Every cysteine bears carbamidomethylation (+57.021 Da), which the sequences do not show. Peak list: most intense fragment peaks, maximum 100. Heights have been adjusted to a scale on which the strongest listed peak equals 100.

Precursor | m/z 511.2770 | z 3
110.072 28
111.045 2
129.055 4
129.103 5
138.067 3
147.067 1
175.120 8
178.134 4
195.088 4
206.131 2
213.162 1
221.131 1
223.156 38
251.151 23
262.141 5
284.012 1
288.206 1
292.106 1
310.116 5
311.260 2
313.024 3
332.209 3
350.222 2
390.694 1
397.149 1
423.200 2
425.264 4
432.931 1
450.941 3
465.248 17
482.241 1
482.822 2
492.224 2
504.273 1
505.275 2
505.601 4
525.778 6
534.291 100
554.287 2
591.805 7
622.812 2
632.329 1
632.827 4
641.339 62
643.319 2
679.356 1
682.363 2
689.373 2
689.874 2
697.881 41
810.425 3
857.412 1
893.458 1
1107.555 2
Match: HIVDTRQQEHIR 99%
Precursor error: +5.0 ppm | Explained intensity: 86% | Organism: Homo sapiens | Precursor neutral mass: 1530.809 Da
Fragment annotation: {"534.291": "y8^2", "641.339": "y10^2", "697.881": "y11^2", "223.156": "a2", "110.072": "immonium H", "251.151": "b2", "465.248": "b4", "175.120": "y1", "591.805": "y9^2", "525.778": "y8-NH3^2", "425.264": "y3", "632.827": "y10-NH3^2", "505.601": "precursor-NH3^3", "332.209": "b3-H2O", "810.425": "y6", "689.874": "y11-NH3^2+i", "554.287": "b9^2", "622.812": "b10^2", "689.373": "y11-NH3^2", "505.275": "precursor-H2O^3", "682.363": "y5", "1107.555": "b9", "350.222": "b3", "288.206": "y2", "679.356": "b11^2", "632.329": "y10-H2O^2", "213.162": "int. IV"}

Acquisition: In terms of species, the sample is from Homo sapiens. Digestion: trypsin. For these spectra the fragmentation method was HCD.